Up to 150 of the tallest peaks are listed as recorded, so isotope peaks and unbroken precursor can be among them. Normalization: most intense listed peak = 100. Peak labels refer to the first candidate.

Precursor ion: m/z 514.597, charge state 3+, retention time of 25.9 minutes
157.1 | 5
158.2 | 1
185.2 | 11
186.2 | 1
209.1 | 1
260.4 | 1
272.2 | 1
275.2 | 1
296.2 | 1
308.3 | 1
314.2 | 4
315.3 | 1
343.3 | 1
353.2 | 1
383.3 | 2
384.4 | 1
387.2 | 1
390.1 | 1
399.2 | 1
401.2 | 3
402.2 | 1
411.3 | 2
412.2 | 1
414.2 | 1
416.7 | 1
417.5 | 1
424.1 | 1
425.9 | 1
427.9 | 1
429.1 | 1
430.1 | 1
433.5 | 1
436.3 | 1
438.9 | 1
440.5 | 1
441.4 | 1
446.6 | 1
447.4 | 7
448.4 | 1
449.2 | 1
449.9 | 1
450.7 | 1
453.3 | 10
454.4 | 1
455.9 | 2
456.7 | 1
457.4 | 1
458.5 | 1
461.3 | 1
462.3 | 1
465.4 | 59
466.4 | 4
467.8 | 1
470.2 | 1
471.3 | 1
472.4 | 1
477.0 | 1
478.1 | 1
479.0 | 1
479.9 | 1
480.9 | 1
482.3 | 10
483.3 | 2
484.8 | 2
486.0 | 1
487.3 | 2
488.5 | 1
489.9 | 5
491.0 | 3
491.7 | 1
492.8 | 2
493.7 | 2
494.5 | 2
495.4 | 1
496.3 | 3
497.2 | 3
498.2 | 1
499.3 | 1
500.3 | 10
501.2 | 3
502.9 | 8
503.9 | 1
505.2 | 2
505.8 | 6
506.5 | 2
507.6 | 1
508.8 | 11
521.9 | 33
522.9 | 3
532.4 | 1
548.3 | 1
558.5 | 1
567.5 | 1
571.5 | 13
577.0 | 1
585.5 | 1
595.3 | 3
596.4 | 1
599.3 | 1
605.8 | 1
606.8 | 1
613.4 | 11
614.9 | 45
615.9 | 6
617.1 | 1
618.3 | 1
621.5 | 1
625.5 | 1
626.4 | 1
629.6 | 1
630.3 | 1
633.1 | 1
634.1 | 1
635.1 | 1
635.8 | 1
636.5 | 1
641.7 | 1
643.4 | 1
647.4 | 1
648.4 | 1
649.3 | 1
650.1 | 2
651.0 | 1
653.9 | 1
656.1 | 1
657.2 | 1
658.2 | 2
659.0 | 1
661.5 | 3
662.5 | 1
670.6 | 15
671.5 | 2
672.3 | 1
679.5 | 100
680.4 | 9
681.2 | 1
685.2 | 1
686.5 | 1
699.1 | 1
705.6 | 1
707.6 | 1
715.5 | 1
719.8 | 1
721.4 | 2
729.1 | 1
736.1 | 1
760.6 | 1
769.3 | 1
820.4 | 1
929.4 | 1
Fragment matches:
* 465.4 = y8 2+
* 521.9 = y9 2+
* 571.5 = y10 2+
* 614.9 = y11 2+
* 679.5 = y12 2+
* 453.3 = y12 3+
* 185.2 = b2
* 314.2 = b3
* 401.2 = b4
* 500.3 = b5
* 613.4 = b6
* 670.6 = y12-H2O 2+
* 482.3 = b5-H2O
* 595.3 = b6-H2O
* 508.8 = parent-H2O 3+
* 402.2 = b4 isotope
* 483.3 = b5-H2O isotope
* 501.2 = b5 isotope
* 596.4 = b6-H2O isotope
Possible identities:
#1 ALESVLPM[Oxidation]HSASQR (confident)
Theoretical neutral mass: 1540.7668 Da; Matched intensity: 68%; Cleavages seen: 5 of 13; Measured neutral mass: 1540.769 Da; Order not shown by the fragments: A1-L2, P7-R14

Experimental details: Experimental condition: run type: standard; material: synthetic tryptic peptide pool. Measured on Orbitrap Fusion ETD (CID). Low-resolution MS/MS; allow 0.5 m/z on fragment masses. Material: synthetic peptides.